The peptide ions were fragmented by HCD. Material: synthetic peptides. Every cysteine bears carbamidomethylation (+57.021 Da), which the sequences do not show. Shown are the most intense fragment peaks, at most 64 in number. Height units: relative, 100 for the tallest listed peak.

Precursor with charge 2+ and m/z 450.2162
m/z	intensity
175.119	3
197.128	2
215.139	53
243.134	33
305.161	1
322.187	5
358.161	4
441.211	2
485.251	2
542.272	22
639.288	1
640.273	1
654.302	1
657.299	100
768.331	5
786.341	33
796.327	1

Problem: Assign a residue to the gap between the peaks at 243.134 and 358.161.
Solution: They sit 115.027 apart, and that matches aspartate (D) (residue mass 115.027).

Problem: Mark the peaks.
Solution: 175.119 (y_1), 215.139 (a_2), 243.134 (b_2), 305.161 (y_2-NH3), 322.187 (y_2), 358.161 (b_3), 441.211 (p-H2O(2+)), 485.251 (y_3), 542.272 (y_4), 639.288 (y_5-H2O), 640.273 (y_5-NH3), 657.299 (y_5), 768.331 (y_6-H2O), 786.341 (y_6)

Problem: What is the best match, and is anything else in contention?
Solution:
1. LEDGYFR - firm